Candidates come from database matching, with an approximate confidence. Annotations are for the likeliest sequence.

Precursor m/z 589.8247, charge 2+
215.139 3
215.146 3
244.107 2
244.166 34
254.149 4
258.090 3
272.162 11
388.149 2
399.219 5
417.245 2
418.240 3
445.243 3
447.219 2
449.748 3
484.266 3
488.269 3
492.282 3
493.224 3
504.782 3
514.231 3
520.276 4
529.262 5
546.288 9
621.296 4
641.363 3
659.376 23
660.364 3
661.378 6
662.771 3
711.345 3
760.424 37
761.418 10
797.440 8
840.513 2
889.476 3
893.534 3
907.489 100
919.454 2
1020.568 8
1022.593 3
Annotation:
417.245 → y3
546.288 → y4
659.376 → y5
760.424 → y6
907.489 → y7
1020.568 → y8
272.162 → b2
520.276 → b4
529.262 → y4-NH3
641.363 → y5-H2O
889.476 → y7-H2O
445.243 → y7-H2O++
254.149 → b2-H2O
244.166 → a2
492.282 → a4
215.139 → TL internal
Plausible peptides: {"(cam)-TLFTLEELR": "85%"}
Elemental formula: C53H87N13O17
Precursor mass error: +0.5 ppm
Share of listed intensity explained: 75%
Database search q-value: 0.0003
Source protein: Unconventional myosin-Id (MYO1D, O94832)
Protein positions: 686-694
Protein's organism: Homo sapiens

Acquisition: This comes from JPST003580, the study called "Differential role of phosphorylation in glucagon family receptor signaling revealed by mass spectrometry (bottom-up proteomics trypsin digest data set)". The sample derives from Homo sapiens. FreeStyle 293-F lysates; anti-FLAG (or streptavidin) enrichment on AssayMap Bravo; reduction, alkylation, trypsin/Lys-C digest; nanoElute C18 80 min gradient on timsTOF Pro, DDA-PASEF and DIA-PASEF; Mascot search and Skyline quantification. The sample: strain: FreeStyle 293-F; material: cells; treatment: vehicle (DMSO); time: 10 min. The enzyme used for digestion was trypsin.